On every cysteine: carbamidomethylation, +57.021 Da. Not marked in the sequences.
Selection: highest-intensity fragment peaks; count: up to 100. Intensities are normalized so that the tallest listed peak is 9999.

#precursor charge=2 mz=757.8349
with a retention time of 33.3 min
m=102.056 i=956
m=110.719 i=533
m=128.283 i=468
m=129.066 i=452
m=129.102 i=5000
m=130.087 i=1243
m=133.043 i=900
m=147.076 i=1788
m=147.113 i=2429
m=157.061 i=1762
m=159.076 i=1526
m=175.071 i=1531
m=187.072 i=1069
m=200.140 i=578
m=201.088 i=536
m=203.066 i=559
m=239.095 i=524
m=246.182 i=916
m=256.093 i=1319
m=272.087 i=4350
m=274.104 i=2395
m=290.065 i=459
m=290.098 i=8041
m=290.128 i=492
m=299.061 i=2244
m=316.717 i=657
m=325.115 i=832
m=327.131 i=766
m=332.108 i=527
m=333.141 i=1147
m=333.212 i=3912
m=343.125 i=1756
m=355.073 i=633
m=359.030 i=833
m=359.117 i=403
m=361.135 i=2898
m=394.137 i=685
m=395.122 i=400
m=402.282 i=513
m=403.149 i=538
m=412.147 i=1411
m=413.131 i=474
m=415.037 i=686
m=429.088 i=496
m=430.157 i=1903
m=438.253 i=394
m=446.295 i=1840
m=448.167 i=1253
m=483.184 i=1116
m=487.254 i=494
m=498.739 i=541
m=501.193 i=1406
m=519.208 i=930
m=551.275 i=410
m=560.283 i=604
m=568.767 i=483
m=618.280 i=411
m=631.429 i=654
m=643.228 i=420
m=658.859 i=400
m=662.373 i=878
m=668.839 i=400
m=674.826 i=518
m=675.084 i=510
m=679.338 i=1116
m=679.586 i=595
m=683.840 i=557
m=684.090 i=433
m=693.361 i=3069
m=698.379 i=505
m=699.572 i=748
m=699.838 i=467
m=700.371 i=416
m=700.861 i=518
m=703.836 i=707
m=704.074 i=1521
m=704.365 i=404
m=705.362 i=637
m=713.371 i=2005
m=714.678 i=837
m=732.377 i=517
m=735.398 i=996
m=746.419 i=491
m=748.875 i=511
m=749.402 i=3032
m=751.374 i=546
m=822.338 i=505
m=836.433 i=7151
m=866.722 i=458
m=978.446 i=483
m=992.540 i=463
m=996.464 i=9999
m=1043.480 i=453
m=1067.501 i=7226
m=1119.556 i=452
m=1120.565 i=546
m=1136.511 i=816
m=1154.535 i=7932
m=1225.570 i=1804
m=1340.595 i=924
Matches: {"SSDASACSSSEISVK": 0.99}
PTMs: only the fixed ones
Calculated mass: 1513.6566 Da
Bonds covered: 12 of 14
Source protein: Isoform 5 of cAMP-dependent protein kinase catalytic subunit beta (PRKACB, P22694-5)
Residues: 6-20
Observed mass: 1513.655 Da
Fragment ions:
imm. E 102.056
y1-H2O 129.102
y1-NH3 130.087
imm. C(cam) 133.043
a2 147.076
y1 147.113
b2-H2O 157.061
internal AS 159.076
b2 175.071
internal DA 187.072
internal SD 203.066
y2 246.182
internal SDA-H2O 256.093
b3-H2O 272.087
internal SDA 274.104
b3 290.098
a4 333.141
y3 333.212
b4-H2O 343.125
b4 361.135
b5-H2O 430.157
y4 446.295
b5 448.167
y9 2+ 498.739
b6-H2O 501.193
b6 519.208
y11-H2O 2+ 568.767
y6 662.373
y7-NH3 732.377
y7 749.402
y8 836.433
y9-H2O 978.446
y9 996.464
y10 1067.501
y11 1154.535
y12 1225.570
y13 1340.595

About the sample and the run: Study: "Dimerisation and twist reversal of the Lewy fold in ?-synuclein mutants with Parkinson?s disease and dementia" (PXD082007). Biological source: Homo sapiens. Sample conditions: material: brain; extract: sarkosyl-insoluble fraction; method: label-free LC-MS/MS, Q Exactive Plus. The digestion used trypsin. The peptide ions were fragmented by HCD.